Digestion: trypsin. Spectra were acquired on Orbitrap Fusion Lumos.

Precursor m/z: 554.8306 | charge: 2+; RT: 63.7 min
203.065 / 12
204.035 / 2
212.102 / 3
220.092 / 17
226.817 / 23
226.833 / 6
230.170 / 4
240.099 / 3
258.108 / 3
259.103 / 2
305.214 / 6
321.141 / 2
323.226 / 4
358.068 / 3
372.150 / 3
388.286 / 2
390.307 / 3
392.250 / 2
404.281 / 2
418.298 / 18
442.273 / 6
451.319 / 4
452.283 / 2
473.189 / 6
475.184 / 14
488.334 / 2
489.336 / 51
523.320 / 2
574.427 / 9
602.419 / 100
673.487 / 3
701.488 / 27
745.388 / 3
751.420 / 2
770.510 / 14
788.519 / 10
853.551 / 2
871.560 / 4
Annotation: 220.092 = y2 +SN; 321.141 = y3 +T; 418.298 = b1 +(tmtpro)-L; 489.336 = b2 +A; 602.419 = b3 +I; 701.488 = b4 +V; 788.519 = b5 +S; 203.065 = y2-NH3; 770.510 = b5-H2O; 871.560 = b6-H2O; 390.307 = a1; 574.427 = a3; 305.214 = cleaved tag
Peptide call: (tmtpro)-LAIVSTSN
Probability: 0.99
Molecular formula: C42[13C]7H86N10[15N]2O16
Precursor error: +0.6 ppm
Backbone bonds with an ion: 6 of 7
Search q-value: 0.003
Measured neutral mass: 1107.647 Da
Specificity: one end was not made by the enzyme
Stretches of unproven order: S7-N8